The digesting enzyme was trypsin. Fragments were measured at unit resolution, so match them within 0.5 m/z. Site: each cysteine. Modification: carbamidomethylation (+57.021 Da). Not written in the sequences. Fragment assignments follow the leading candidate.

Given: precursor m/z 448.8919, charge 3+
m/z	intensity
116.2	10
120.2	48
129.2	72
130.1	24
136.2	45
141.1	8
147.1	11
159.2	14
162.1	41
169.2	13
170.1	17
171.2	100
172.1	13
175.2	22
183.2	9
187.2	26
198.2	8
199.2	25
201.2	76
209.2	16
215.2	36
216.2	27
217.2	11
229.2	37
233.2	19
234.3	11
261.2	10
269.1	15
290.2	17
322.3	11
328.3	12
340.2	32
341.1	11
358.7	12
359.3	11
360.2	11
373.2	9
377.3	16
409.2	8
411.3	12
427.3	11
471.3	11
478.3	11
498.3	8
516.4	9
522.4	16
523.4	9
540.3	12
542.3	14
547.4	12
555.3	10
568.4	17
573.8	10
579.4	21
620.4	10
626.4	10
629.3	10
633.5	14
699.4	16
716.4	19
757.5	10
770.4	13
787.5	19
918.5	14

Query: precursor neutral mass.
Neutral mass = 3 × (m/z − 1.00728) = 1343.654 Da.

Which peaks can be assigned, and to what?
y1 at 162.1 | a2 at 171.2 | b2 at 199.2 | y2 at 290.2 | y6^2 at 358.7 | y3-NH3 at 360.2 | y3 at 377.3 | b4 at 427.3 | y9^2 at 516.4 | b5-H2O at 540.3 | y10^2 at 573.8 | y5 at 579.4 | b6 at 629.3 | y6 at 716.4 | y7 at 787.5 | y8 at 918.5

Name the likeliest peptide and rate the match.
  VVDLMAHMASKE[+14.0157] [0.85]

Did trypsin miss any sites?
missed=1; after K11.

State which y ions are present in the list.
y1, y2, y3, y5, y6, y7, y8, y9 and y10.

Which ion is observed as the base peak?
The peak at m/z 171.2 is assigned to a2, which represents the first 2 residues (VV), charge 1+, minus CO.

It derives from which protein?
Glyceraldehyde-3-phosphate dehydrogenase (GAPDH, P04406), residues 324 to 335.